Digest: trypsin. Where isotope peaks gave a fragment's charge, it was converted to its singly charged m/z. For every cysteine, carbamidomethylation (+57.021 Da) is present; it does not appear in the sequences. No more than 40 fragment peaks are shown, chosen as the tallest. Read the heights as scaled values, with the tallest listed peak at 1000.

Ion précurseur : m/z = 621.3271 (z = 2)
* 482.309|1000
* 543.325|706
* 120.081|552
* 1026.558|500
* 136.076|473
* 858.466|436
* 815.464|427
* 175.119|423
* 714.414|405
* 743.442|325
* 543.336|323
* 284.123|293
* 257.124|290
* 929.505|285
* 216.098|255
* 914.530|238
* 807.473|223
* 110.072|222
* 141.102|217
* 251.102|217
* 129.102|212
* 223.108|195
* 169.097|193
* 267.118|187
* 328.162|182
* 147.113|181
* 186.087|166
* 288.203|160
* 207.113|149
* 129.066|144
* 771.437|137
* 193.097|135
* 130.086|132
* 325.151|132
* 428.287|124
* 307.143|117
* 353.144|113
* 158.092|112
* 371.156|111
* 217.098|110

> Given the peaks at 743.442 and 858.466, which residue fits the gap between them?
Measured gap 115.024 versus residue mass 115.027: a match to aspartate (D).

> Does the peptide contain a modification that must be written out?
No, there is none to report.

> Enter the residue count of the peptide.
Number of residues: 12.

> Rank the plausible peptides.
TNPADSLPGTIR
ID confidence: very strong

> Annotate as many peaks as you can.
y1-NH3 = 158.09, y1 = 175.12, b2 = 216.10, PAD internal = 284.12, y2 = 288.20, PADS internal = 371.16, y5 = 543.33, y7 = 743.44, y8 = 858.47, y9 = 929.51, y10 = 1026.56